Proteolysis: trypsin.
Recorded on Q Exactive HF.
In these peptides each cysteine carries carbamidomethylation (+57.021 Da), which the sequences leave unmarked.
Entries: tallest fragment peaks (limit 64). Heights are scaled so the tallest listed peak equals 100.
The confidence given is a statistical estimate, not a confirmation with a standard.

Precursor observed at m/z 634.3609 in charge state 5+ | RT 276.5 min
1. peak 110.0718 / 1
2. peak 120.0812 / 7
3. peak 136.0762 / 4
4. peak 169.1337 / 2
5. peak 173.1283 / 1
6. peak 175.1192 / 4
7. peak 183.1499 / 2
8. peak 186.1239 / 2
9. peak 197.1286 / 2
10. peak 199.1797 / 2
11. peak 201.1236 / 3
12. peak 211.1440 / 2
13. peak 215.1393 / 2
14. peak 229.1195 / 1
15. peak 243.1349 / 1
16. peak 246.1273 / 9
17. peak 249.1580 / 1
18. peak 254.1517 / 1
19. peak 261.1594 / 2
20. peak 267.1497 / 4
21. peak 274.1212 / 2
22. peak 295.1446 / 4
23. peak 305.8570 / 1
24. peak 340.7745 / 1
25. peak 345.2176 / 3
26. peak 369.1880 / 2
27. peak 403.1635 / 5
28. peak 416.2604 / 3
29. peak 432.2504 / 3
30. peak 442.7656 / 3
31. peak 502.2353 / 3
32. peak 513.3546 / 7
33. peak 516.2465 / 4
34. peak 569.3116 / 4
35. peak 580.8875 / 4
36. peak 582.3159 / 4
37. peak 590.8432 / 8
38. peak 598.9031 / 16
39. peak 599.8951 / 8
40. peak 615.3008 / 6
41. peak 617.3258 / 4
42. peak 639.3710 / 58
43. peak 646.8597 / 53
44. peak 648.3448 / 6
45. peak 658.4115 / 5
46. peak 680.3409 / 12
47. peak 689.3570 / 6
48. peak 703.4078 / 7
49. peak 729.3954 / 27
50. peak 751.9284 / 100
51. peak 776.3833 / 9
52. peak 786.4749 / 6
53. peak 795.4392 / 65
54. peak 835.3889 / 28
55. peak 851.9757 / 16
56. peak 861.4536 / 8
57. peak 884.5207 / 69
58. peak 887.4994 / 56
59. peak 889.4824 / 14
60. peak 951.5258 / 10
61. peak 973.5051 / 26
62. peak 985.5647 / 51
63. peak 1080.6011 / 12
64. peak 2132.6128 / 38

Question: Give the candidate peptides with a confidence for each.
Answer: CLEVLDQLKVPVALSPLPDRELLHSVAR
How sure: 0.99

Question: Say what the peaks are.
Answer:
175.1192	y1
345.2176	y3
432.2504	y4
569.3116	y5
646.8597	y11++
703.4078	y12++
751.9284	y13++
795.4392	y14++
851.9757	y15++
887.4994	y16++
985.5647	y18++
274.1212	b2
403.1635	b3
502.2353	b4
648.3448	b11++
246.1273	a2
169.1337	VP-CO internal
173.1283	LS-CO internal
183.1499	PL-CO internal
197.1286	VP internal
201.1236	LS internal
211.1440	PL internal
215.1393	LE-CO internal
229.1195	EV internal
243.1349	LE internal
369.1880	PDR internal
110.0718	imm H

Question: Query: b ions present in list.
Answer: b2, b3, b4 and b11.

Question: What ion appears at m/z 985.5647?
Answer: The ion y18++ gives the peak at m/z 985.5647; it corresponds to the last 18 residues (PVALSPLPDRELLHSVAR), charge 2+.

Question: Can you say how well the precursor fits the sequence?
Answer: Calculation gives m/z 634.3580, hence an error of +4.6 ppm.